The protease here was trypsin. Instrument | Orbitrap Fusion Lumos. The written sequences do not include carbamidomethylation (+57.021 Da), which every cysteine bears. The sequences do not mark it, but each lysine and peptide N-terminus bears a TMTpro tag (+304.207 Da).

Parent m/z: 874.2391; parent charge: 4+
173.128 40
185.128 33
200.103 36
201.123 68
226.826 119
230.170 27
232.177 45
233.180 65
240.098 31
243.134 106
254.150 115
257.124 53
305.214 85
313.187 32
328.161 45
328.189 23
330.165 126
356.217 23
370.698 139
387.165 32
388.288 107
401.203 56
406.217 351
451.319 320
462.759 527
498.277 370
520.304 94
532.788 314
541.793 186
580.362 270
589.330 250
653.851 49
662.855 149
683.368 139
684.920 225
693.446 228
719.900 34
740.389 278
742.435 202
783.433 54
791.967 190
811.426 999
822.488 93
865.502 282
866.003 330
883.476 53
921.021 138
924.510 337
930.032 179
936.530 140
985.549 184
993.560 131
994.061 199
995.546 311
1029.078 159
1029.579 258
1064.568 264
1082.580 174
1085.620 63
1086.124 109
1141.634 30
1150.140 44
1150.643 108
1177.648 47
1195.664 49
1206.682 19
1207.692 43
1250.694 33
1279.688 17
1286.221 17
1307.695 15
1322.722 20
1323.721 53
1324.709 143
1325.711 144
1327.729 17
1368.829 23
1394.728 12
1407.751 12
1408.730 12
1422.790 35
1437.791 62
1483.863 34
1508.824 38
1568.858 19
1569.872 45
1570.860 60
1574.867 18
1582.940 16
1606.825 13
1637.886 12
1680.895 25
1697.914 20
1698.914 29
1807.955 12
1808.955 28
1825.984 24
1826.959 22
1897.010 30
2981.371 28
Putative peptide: NTYGALASLELAQQFVDKNELEK
Probability: 0.99
Modified residues: only the fixed ones; Formula: C138[13C]21H256N32[15N]6O48; Precursor mass error: -0.4 ppm; Explained intensity: 65%; Bonds covered: 20 of 22; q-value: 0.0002; Precursor neutral mass: 3492.927 Da
Peaks accounted for: 173.128 SL-28 internal, 185.128 AL internal, 200.103 AQ internal, 201.123 SL internal, 243.134 LE internal, 257.124 QQ internal, 305.214 cleaved tag, 313.187 LAQ internal, 328.161 AQQ internal, 330.165 SLE internal, 356.217 LEL internal, 401.203 ASLE internal, 451.319 y_1, 520.304 b_2, 580.362 y_2, 683.368 b_3, 684.920 y_6(2+), 693.446 y_3, 740.389 b_4, 742.435 y_7(2+), 783.433 a_5, 791.967 y_8(2+), 811.426 b_5, 822.488 y_4, 865.502 y_9(2+), 866.003 y_9(2+)+i, 921.021 y_10-17(2+), 924.510 b_6, 936.530 y_5, 993.560 y_11(2+), 994.061 y_11(2+)+i, 995.546 b_7, 1029.078 y_12(2+), 1029.579 y_12(2+)+i, 1064.568 b_8-18, 1082.580 b_8, 1085.620 y_13(2+), 1086.124 y_13(2+)+i, 1141.634 y_14-17(2+), 1150.140 y_14(2+), 1150.643 y_14(2+)+i, 1177.648 b_9-18, 1195.664 b_9, 1206.682 y_15(2+), 1324.709 b_10, 1325.711 b_10+i, 1327.729 b_19-18(2+), 1368.829 y_6, 1437.791 b_11, 1483.863 y_7, 1508.824 b_12, 1582.940 y_8